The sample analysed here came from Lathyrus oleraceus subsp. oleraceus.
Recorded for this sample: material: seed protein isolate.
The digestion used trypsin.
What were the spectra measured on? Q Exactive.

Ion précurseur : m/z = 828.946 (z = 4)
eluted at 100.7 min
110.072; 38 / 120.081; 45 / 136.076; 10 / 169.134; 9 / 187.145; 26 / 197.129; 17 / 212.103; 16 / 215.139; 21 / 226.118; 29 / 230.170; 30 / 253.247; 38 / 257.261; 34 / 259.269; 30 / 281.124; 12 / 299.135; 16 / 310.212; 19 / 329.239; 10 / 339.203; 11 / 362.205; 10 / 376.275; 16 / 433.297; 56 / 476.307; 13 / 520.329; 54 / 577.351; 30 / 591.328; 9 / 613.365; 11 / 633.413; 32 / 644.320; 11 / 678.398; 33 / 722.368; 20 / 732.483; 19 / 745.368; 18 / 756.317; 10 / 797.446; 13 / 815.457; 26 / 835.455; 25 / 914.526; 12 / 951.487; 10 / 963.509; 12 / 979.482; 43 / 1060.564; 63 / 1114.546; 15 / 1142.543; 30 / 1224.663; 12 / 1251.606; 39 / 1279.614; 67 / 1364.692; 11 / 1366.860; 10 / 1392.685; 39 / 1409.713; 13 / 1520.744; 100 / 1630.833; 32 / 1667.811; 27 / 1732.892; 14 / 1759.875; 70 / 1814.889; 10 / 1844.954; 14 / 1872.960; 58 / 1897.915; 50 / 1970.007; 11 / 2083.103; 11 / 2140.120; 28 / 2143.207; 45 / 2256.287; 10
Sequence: (tmt)-VFHFWQIDRGDELPLGIPQLMMALTR
Reliability: 0.99
Could also be: none found
PTMs: a TMT 6/10/11-plex tag on the N-terminus
Molecular formula: C150[13C]4H239N38[15N]O38S2
Monoisotopic mass: 3311.7514 Da
Intensity explained: 31%
Taxon: Pisum sativum
Residues whose order the peaks leave open: F4-D11, M22-R26
Ion assignments: 110.072 imm. H | 120.081 imm. F | 230.170 cleaved tag | 329.239 b1 | 339.203 IPQ internal | 476.307 b2 | 591.328 y5 | 613.365 b3 | 722.368 y6 | 835.455 y7 | 963.509 y8 | 1060.564 y9 | 1630.833 b11 | 1759.875 b12 | 1844.954 a13 | 1872.960 b13 | 1970.007 b14 | 2083.103 b15 | 2140.120 b16
Probably mixed in: (tmt)-DGQNTPHYHLQFFTLEPNSVFLPVLLHAAMVFYVHTGSGK(tmt), 6+, precursor 829.27. Ions: 376.275 y1 | 433.297 y2 | 520.329 y3 | 577.351 y4 | 644.320 b4 | 678.398 y5 | 745.368 b5 | 815.457 y6 | 914.526 y7 | 979.482 b7 | 1142.543 b8 | 1224.663 y9 | 1392.685 b10 | 1520.744 b11 | 1667.811 b12 | 1814.889 b13